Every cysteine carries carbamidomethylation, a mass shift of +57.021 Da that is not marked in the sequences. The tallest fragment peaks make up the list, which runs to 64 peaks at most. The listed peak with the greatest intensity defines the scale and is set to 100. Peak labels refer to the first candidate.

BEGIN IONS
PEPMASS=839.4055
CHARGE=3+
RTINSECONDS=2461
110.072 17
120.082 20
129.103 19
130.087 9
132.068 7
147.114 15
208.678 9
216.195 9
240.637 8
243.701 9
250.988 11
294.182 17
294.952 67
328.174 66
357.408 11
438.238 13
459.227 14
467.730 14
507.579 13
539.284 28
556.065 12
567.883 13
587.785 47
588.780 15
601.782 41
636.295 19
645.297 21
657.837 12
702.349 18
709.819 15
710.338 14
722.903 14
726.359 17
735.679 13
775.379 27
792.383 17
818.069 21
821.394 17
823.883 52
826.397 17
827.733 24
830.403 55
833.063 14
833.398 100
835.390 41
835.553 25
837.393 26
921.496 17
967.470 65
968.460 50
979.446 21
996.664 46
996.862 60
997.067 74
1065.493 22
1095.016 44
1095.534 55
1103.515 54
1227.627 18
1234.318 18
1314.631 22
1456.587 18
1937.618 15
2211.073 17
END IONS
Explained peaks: 147.11 y1, 294.18 y2, 438.24 y4, 539.28 y5, 702.35 y6, 830.40 y7, 967.47 y8, 1227.63 y10, 657.84 y11^2, 726.36 y12^2, 835.39 y14^2, 1095.02 y19^2, 328.17 b3, 467.73 b9^2, 1065.49 b10, 601.78 b11^2, 645.30 b12^2, 775.38 b14^2, 129.10 y1-18, 130.09 y1-17, 826.40 y14-18^2, 636.30 b12-18^2, 709.82 b13-18^2, 1103.52 b20-17^2, 833.40 parent-18^3, 110.07 imm H, 120.08 imm F
Best hit: NGRPPTSHSMHSFLHQYTGSFK
Estimated probability: 99%
Calculated monoisotopic mass: 2515.1815 Da | From protein: Cyclin-dependent kinase 17 (CDK17, Q00537) | Taxon: Homo sapiens | Measured neutral mass: 2515.195 Da

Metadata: The material is from Homo sapiens. Cleaved with trypsin. Fragmented using HCD.